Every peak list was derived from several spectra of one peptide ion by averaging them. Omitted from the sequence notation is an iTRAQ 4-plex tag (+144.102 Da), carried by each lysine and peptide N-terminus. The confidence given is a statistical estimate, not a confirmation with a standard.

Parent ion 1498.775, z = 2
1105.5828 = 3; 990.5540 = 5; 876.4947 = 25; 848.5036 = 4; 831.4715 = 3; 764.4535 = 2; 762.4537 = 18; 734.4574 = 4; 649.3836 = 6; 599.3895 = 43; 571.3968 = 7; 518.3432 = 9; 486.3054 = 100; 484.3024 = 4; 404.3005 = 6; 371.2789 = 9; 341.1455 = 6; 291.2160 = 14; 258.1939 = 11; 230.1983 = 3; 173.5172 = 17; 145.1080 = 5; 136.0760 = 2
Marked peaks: 136.08 immonium Y, 145.11 whole tag, 230.20 a1+, 258.19 b1+, 291.22 y1+, 341.15 internal NPE, 371.28 b2+, 404.30 y2+, 486.31 b3+, 518.34 y3+, 571.40 a4+, 599.39 b4+, 649.38 y4+, 734.46 a5+, 762.45 b5+, 848.50 a6+, 876.49 b6+, 990.55 y7+, 1105.58 y8+
Candidates, best first:
- LIDIYNPENIVYGGWDINNMNLK (confidence 0.99)
Explained intensity: 91%; Cleavages seen: 12 of 22; Source protein: Inositol-3-phosphate synthase 1 (INO1, Q8I3Y8); Species: Plasmodium falciparum

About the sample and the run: Origin (species): Plasmodium falciparum. Ion dissociation was performed by HCD.